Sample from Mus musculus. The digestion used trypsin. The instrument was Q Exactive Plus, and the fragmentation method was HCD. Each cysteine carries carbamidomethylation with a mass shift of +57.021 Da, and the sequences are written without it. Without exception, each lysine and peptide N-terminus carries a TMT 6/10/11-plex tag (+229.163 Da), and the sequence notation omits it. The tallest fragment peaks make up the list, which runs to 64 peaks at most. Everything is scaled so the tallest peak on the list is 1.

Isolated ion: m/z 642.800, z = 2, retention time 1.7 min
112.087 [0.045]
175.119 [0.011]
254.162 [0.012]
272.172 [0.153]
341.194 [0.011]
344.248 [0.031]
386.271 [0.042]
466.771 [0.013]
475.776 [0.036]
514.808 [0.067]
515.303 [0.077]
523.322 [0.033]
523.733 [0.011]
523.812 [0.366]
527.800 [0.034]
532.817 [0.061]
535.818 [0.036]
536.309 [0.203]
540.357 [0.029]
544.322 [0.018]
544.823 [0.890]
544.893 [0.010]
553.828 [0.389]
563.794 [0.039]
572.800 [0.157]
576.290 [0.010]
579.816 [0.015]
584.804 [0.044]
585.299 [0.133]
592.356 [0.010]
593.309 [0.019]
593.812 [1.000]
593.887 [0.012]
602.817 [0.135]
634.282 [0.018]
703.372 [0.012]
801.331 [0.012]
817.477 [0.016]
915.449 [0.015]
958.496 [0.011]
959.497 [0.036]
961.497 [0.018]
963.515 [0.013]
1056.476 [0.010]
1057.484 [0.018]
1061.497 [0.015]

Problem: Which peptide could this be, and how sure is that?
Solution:
- RHS(+79.97)RS(+79.97)PR: 99%

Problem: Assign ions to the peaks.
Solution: [(175.119, "y1"), (272.172, "y2"), (386.271, "b1"), (523.322, "b2"), (254.162, "y2-H2O"), (341.194, "y3-H3PO4"), (592.356, "b3-H3PO4"), (915.449, "b5-H3PO4"), (593.812, "precursor-H3PO4++"), (634.282, "precursor-NH3++"), (112.087, "immonium R-NH3")]

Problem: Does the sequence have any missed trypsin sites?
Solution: Missed after R1 and R4; count 2.